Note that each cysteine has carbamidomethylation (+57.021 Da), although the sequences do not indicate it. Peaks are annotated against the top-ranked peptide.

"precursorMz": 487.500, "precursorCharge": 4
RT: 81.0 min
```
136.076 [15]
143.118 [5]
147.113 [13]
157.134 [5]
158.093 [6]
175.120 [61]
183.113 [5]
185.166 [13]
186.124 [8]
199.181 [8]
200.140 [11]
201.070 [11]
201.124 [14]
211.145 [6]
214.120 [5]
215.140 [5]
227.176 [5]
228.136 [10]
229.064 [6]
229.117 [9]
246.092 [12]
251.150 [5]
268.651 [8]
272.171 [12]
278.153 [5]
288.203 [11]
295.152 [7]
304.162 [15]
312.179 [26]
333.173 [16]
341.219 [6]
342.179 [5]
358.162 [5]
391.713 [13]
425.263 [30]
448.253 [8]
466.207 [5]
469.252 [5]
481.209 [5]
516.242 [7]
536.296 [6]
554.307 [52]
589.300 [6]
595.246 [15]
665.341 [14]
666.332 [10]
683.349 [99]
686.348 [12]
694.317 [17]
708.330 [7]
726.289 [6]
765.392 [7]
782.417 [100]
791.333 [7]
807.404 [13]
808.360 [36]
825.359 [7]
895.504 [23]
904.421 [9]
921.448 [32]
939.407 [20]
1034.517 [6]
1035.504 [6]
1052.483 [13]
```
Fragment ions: {"y1+": 175.120, "y2+": 312.179, "y3+": 425.263, "y4+": 554.307, "y5+": 683.349, "y5++": 342.179, "y6+": 782.417, "y6++": 391.713, "y7+": 895.504, "y7++": 448.253, "b2+": 246.092, "b6+": 726.289, "b7+": 825.359, "b8+": 939.407, "b9+": 1052.483, "y1-NH3+": 158.093, "y2-NH3+": 295.152, "y4-H2O+": 536.296, "y4-H2O++": 268.651, "y5-H2O+": 665.341, "y5-H2O++": 333.173, "y6-NH3+": 765.392, "b2-NH3+": 229.064, "int. NV-CO": 186.124, "int. LL-CO": 199.181, "int. NL-CO": 200.140, "int. EV-CO": 201.124, "int. NV": 214.120, "int. LL": 227.176, "int. NL": 228.136, "int. EV": 229.117, "int. IH": 251.150, "int. NLL": 341.219, "int. VEE": 358.162, "int. NVDH": 466.207, "int. VDHE": 481.209}
Best match: MNVDHEVNLLVEEIHR
Certainty: 99%
Modifications: none; Elemental formula: C83H135N25O27S; Calculated monoisotopic mass: 1945.9680 Da; Bonds covered: 11 of 15; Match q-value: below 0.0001; Organism: Homo sapiens; Stretches of unproven order: M1-N2, V3-E6

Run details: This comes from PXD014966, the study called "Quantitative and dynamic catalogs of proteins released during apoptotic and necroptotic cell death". Source species: Homo sapiens. Sample conditions: time: 7 h; method: label-free. Proteolysis: trypsin. These are HCD spectra.